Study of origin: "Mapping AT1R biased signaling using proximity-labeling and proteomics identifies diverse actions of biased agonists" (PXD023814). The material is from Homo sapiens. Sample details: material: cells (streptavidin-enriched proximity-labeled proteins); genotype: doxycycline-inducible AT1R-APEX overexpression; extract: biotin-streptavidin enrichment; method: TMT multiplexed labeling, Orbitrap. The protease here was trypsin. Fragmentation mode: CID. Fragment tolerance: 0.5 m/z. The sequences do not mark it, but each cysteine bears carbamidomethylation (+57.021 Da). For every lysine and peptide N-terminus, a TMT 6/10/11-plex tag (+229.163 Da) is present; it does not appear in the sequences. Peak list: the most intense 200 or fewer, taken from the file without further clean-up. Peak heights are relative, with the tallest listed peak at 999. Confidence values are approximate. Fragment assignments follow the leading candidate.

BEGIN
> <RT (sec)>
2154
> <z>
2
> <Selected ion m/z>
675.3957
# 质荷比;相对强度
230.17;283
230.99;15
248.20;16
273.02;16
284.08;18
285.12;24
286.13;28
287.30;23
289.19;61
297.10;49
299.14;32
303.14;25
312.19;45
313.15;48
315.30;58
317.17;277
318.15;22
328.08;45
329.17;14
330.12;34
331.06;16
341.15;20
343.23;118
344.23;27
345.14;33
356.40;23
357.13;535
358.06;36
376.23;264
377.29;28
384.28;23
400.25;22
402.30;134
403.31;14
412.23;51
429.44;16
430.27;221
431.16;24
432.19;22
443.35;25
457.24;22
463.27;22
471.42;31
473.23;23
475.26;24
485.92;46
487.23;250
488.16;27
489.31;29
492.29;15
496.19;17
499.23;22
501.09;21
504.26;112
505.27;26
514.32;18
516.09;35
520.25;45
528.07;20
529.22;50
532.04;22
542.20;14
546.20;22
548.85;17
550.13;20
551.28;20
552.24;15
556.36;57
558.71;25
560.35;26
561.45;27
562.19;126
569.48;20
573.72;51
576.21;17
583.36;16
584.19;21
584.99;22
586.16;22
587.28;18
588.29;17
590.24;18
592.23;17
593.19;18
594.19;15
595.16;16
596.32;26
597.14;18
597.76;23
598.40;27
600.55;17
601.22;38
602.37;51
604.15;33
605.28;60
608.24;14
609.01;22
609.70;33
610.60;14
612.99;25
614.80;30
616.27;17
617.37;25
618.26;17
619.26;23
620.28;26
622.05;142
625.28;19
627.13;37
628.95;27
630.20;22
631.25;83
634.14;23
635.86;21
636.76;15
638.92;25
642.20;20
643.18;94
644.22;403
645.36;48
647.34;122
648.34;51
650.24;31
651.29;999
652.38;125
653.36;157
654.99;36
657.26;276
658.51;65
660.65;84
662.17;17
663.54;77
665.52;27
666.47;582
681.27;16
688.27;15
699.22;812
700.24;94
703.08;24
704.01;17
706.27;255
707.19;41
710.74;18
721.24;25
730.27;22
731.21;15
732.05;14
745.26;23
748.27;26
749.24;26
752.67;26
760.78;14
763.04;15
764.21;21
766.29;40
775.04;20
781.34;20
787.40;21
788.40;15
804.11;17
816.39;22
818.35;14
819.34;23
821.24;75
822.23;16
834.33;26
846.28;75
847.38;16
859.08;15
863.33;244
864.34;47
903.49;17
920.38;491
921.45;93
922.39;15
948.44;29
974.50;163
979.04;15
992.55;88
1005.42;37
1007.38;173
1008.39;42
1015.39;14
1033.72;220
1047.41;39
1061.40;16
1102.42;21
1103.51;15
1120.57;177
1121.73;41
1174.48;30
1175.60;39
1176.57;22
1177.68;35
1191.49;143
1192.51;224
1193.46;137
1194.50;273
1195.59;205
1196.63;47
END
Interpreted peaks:
376.23: y1
504.26: y2
651.29: y3
863.33: y5
920.38: y6
317.17: b1
430.27: b2
487.23: b3
699.22: b5
974.50: b7
412.23: b2-H2O
289.19: a1
402.30: a2
666.47: prec-H2O++
377.29: y1 isotope
431.16: b2 isotope
488.16: b3 isotope
505.27: y2 isotope
652.38: y3 isotope
700.24: b5 isotope
864.34: y5 isotope
921.45: y6 isotope
Interpretation: SIGPDFQK
Estimated confidence: 0.99
Error: +0.9 ppm
Intensity explained: 38%
Species: Homo sapiens
Cleavage: one end was not made by the enzyme
Order not shown by the fragments: P4-D5